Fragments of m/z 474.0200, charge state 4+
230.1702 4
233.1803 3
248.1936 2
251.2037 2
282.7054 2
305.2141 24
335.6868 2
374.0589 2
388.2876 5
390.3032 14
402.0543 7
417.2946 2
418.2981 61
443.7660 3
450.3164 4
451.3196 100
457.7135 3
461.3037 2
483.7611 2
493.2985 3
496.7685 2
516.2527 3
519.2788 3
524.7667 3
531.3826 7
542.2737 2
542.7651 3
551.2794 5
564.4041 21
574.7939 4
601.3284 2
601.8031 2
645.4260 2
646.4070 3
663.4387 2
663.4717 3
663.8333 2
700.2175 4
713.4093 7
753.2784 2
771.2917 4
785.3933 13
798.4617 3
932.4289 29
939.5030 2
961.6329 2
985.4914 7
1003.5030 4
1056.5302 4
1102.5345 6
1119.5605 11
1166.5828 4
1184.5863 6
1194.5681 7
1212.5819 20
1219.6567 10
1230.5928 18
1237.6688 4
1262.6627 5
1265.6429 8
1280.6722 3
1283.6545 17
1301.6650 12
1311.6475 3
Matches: {"[TMTpro]-LIDDM[Oxidation]VAQVLK[TMTpro], carrying an aluminium ion in place of three protons (+23.958 Da) at an undetermined site": 0.90}
Species: Python bivittatus
What each peak is: y(2)++ (282.7054) | intact tag (305.2141) | a(1) (390.3032) | int. DD[Cation:Al]M[Oxidation] (402.0543) | b(1) (418.2981) | y(1) (451.3196) | b(2) (531.3826) | y(2) (564.4041) | b(3) (646.4070) | y(3) (663.4717) | b(4) (785.3933) | b(5) (932.4289) | y(6) (961.6329) | b(7) (1102.5345) | b(8)-H2O (1212.5819) | b(8) (1230.5928) | b(9)-H2O (1311.6475)

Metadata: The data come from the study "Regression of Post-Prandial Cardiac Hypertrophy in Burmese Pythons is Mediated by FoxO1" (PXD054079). The sample under study is from Python bivittatus. Recorded for this sample: material: heart ventricle tissue; mixed: pooled feeding timepoints (TMT multiplex). Peptides were produced with trypsin as the protease. For these measurements the instrument was Q Exactive HF-X. Where isotope peaks gave a fragment's charge, it was converted to its singly charged m/z.